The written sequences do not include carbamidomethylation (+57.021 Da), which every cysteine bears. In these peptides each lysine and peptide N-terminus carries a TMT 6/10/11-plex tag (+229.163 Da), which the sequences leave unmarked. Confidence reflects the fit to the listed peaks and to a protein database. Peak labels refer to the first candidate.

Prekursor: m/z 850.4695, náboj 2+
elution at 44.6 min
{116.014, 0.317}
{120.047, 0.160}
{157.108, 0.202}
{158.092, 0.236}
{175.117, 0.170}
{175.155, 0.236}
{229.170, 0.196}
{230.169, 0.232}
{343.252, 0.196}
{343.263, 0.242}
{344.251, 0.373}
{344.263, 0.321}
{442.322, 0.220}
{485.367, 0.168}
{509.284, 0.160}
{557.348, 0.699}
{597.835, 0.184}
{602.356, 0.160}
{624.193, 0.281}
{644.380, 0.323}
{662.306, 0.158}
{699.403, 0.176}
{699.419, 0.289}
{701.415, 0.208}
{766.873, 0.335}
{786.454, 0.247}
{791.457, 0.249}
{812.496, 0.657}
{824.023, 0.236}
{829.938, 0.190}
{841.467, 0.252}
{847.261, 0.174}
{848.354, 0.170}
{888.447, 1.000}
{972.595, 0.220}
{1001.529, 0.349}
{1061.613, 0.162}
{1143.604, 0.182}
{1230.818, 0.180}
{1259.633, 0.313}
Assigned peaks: y1 175.117, y5 602.356, y6 699.419, y7 812.496, y10 1143.604, b1 343.252, b2 442.322, b3 557.348, b4 644.380, b6 888.447, b7 1001.529, y1-H2O 157.108, y1-NH3 158.092, precursor-H2O++ 841.467, cleaved tag 230.169
Best match: IVDSEDLPLNISR (very high)
Monoisotopic mass: 1698.9355 Da
Error: -6.5 ppm
Matched intensity: 48%
Cleavages seen: 8 of 12
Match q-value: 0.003
From protein: Heat shock protein 90 (HaLaN_26538, A0A6A0A6F3)
Protein positions: 327-339
Precursor neutral mass: 1698.924 Da
Order taken from the database: E5-D6, L9-S12

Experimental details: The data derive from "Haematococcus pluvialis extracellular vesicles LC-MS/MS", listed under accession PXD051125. Conditions of this sample: organism: Haematococcus pluvialis; material: extracellular vesicles from culture medium; treatment: high light (350 µmol/m2/s) and sodium acetate (45 mM) stress; extract: exosome protein extraction kit, tryptic peptides; method: TMT labelling, HPLC fractionation, LC-MS/MS. The proteins were cleaved with trypsin.